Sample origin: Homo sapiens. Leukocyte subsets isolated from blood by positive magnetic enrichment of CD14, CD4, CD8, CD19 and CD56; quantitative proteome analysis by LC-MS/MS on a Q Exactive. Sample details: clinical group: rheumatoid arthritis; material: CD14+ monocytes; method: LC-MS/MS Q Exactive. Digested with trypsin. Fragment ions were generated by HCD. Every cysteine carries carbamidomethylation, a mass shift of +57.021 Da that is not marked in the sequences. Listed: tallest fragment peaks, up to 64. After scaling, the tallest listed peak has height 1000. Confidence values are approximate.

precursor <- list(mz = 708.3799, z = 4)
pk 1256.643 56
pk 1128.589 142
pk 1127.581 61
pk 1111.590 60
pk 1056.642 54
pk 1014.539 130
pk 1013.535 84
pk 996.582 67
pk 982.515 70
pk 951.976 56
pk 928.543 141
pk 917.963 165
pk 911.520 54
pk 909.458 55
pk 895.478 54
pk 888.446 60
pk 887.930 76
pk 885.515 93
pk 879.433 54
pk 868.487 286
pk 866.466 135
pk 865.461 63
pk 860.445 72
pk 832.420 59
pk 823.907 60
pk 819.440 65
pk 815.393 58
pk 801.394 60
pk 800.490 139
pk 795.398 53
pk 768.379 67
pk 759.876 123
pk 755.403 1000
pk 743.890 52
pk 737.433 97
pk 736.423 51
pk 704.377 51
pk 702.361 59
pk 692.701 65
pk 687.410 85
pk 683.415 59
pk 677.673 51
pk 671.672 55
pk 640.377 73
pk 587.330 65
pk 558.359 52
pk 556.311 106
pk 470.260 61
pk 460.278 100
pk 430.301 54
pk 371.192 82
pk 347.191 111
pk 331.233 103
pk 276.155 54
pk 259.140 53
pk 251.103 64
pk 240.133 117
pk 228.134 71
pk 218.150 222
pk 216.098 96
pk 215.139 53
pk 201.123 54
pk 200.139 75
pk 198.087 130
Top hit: ALAREVDLKDYEDQQKQLEQVIAK
Estimated confidence: high
Elemental formula: C123H204N34O42
Calculated mass: 2829.4872 Da
Mass error: +1.1 ppm
Explained intensity: 61%
Bonds covered: 17 of 23
From protein: Fibrinogen alpha chain (FGA, P02671)
Location: 187-210
Observed mass: 2829.490 Da
Stretches of unproven order: A1-V6, Y11-E12
Fragment matches:
pk 1256.643 56 <b11-H2O>
pk 1128.589 142 <none>
pk 1127.581 61 <none>
pk 1111.590 60 <none>
pk 1056.642 54 <y9>
pk 1014.539 130 <none>
pk 1013.535 84 <none>
pk 996.582 67 <b9>
pk 982.515 70 <none>
pk 951.976 56 <b16^2+>
pk 928.543 141 <y8>
pk 917.963 165 <y15^2+>
pk 911.520 54 <y8-NH3>
pk 909.458 55 <y15-NH3^2+>
pk 895.478 54 <b23^3+>
pk 888.446 60 <none>
pk 887.930 76 <b15^2+>
pk 885.515 93 <none>
pk 879.433 54 <b15-NH3^2+>
pk 868.487 286 <b8>
pk 866.466 135 <none>
pk 865.461 63 <none>
pk 860.445 72 <y14^2+>
pk 832.420 59 <none>
pk 823.907 60 <b14^2+>
pk 819.440 65 <none>
pk 815.393 58 <b14-NH3^2+>
pk 801.394 60 <none>
pk 800.490 139 <y7>
pk 795.398 53 <none>
pk 768.379 67 <none>
pk 759.876 123 <b13^2+>
pk 755.403 1000 <b7>
pk 743.890 52 <none>
pk 737.433 97 <none>
pk 736.423 51 <none>
pk 704.377 51 <none>
pk 702.361 59 <b12^2+>
pk 692.701 65 <y17^3+>
pk 687.410 85 <y6>
pk 683.415 59 <none>
pk 677.673 51 <b17^3+>
pk 671.672 55 <none>
pk 640.377 73 <b6>
pk 587.330 65 <none>
pk 558.359 52 <y5>
pk 556.311 106 <b10^2+>
pk 470.260 61 <internal-LEQV>
pk 460.278 100 <none>
pk 430.301 54 <y4>
pk 371.192 82 <internal-QLE>
pk 347.191 111 <none>
pk 331.233 103 <y3>
pk 276.155 54 <none>
pk 259.140 53 <none>
pk 251.103 64 <none>
pk 240.133 117 <none>
pk 228.134 71 <internal-QV>
pk 218.150 222 <y2>
pk 216.098 96 <none>
pk 215.139 53 <none>
pk 201.123 54 <y2-NH3>
pk 200.139 75 <y2-H2O>
pk 198.087 130 <none>